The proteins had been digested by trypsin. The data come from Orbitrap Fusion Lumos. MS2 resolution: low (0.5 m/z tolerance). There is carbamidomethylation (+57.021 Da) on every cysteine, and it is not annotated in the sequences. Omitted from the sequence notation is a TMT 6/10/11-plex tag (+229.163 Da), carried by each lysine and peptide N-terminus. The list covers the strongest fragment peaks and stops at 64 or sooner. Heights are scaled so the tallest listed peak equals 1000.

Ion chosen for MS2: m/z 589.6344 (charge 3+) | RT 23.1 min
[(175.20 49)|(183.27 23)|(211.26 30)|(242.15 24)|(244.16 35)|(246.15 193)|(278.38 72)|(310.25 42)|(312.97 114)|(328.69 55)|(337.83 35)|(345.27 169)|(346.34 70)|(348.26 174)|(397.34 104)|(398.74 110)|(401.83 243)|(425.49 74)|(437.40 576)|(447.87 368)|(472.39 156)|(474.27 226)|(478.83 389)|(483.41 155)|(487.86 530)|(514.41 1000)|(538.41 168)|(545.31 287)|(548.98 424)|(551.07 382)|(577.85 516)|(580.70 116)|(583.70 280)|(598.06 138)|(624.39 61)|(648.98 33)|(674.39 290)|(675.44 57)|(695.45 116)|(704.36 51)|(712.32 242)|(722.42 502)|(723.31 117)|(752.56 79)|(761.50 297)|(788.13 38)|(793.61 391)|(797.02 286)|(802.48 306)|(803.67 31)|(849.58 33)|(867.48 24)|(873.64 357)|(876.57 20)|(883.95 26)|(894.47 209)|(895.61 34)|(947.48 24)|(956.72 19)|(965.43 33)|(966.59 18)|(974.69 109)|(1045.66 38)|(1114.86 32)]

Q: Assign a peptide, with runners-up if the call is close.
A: ELSDQATAS[Phospho]PIVAR
Match confidence: 99%

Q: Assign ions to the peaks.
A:
514.41	b8-H2O++
487.86	b7++
722.42	y6
793.61	y7
478.83	b7-H2O++
447.87	y8++
873.64	b6
802.48	b5
761.50	b12++
674.39	b4
797.02	b13++
583.70	parent-H2O+++
401.83	b5++
712.32	b11++ or b12-H3PO4++
474.27	y9-H2O++
894.47	y8
246.15	y2
348.26	y7-H3PO4++
345.27	y3
538.41	y5-NH3 or y10-H2O++
472.39	b2
483.41	y9++
598.06	b9-H2O++
723.31	y6 isotope
695.45	y7-H3PO4
312.97	y6-H3PO4++
398.74	y8-H3PO4++
974.69	b7
397.34	y7++
752.56	b12-H2O++
278.38	y5++
624.39	y6-H3PO4
675.44	b4 isotope
704.36	y6-H2O
175.20	y1
1045.66	b8
788.13	b13-H2O++
895.61	y8 isotope
965.43	y9
803.67	b5 isotope
947.48	y9-H2O
867.48	y9-H3PO4
876.57	y8-H2O
966.59	y9 isotope

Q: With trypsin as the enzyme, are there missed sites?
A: Missed sites: 0.

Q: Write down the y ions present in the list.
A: y1, y2, y3, y5, y6, y7, y8 and y9.